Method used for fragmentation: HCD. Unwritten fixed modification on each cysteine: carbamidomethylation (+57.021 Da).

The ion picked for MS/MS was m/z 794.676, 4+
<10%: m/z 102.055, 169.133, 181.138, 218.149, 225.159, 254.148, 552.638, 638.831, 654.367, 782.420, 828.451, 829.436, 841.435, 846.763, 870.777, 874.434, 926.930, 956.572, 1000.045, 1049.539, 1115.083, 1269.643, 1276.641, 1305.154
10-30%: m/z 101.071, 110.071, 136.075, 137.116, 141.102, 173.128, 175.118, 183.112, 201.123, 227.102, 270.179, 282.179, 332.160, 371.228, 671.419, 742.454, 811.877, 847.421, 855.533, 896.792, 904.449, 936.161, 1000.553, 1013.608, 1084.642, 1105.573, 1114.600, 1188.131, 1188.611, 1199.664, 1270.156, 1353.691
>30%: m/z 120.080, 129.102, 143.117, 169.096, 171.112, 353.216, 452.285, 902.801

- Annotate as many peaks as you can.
  175.118,y1 +R
671.419,y6
742.454,y7 +A
855.533,y8 +I
956.572,y9 +T
1013.608,y10 +G
1084.642,y11 +A
1199.664,y12 +D
1000.045,y19²⁺
1114.600,y21²⁺ +ND
1188.131,y22²⁺ +F
1269.643,y23²⁺ +Y
846.763,y23³⁺
1305.154,y24²⁺ +A
1353.691,y25²⁺ +P
902.801,y25³⁺
171.112,b2 +AV
270.179,b3 +V
371.228,b4 +T
874.434,b16²⁺
1105.573,y21-H2O²⁺
353.216,b4-H2O
452.285,b5-H2O
143.117,a2
141.102,internal-PA-CO
169.096,internal-PA
173.128,internal-VT-CO
183.112,internal-VT-H2O
201.123,internal-VT
332.160,internal-PAY
101.071,immonium Q
120.080,immonium F
136.075,immonium Y
1000.553,y19²⁺ 13C

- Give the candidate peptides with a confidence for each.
  AVVTVPAYFNDSQRQATKDAGTIAGLNVLR
Certainty: confident
Alternatives: none

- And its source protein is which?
  Heat shock cognate 71 kDa protein (HSPA8, P11142), residues 142 to 171.

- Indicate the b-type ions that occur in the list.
  b2, b3, b4 and b16.

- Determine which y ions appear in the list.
  y1, y6, y7, y8, y9, y10, y11, y12, y19, y21, y22, y23, y24 and y25.